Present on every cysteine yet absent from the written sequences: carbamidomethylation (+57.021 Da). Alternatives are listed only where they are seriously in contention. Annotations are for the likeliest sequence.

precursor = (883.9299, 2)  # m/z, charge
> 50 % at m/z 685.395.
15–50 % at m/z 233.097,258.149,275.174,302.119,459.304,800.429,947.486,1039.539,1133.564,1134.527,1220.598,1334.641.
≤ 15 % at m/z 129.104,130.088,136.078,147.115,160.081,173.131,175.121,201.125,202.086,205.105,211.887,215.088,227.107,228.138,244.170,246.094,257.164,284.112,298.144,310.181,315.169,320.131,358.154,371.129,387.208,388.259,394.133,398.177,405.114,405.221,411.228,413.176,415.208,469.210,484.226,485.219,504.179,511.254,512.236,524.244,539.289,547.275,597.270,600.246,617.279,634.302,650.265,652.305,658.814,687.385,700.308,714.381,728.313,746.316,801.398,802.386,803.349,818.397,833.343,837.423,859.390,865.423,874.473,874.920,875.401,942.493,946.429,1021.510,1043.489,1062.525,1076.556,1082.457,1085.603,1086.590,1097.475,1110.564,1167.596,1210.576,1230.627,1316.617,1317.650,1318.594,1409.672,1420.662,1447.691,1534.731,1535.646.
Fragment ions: 147.115 [y1 +K] | 310.181 [y2 +Y] | 714.381 [y5 +YQL] | 942.493 [y7 +PM] | 1039.539 [y8 +P] | 1110.564 [y9 +A] | 1167.596 [y10 +G] | 1409.672 [y13 +GGQ] | 818.397 [y15²⁺ +PE] | 600.246 [b6] | 728.313 [b8 +GA] | 129.104 [y1-H2O] | 130.088 [y1-NH3] | 547.275 [y9-NH3²⁺] | 874.920 [parent-H2O²⁺] | 875.401 [parent-NH3²⁺] | 136.078 [imm. Y]
Putative peptide: MPEGGQGAPPMYQLYK
How sure: very strong, 99%
Competing matches: none
Modifications: none
Theoretical neutral mass: 1765.8168 Da
Mass error: +16.1 ppm
Share of listed intensity explained: 16%
Bond coverage: 9 of 15
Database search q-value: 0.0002
Organism: Homo sapiens

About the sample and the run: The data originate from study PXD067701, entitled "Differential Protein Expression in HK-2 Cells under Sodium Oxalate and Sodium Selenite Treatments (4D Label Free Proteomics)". Species: Homo sapiens. The sample: strain: HK-2; material: cells. Protease used: trypsin. Fragmentation was carried out by HCD, with Q Exactive as the instrument.